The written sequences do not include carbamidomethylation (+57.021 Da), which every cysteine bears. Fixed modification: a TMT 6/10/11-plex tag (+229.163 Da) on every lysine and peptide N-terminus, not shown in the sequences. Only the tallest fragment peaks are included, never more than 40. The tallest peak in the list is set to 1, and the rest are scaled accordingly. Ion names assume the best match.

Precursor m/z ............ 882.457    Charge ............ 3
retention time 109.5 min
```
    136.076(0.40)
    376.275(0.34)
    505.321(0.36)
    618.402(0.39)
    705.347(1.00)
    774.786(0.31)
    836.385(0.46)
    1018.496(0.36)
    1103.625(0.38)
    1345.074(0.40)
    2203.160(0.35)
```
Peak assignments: 376.275: y1; 505.321: y2; 618.402: y3; 1103.625: y8; 705.347: b4; 836.385: b5; 1018.496: b7-H2O; 136.076: imm(Y)
What it could be:
* MTQDMLSIYETPSMGLLEK (0.90)
Modified residues: only the fixed ones | Calculated mass: 2644.3568 Da | Bonds covered: 6 of 18 | Taxon: Danio rerio | Observed mass: 2644.349 Da | Residues whose order the peaks leave open: M1-D4, L6-T11, P12-L16

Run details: Organism: Danio rerio. Tissue homogenized in urea/thiourea/CHAPS/TEAB; TCEP reduction, iodoacetamide alkylation, overnight trypsin digestion; TMT-6plex labelling and pooling; nanoLC gradient 5–95% acetonitrile, data-dependent acquisition on Q Exactive. The proteins underwent trypsin digestion. Instrument for these spectra: Q Exactive.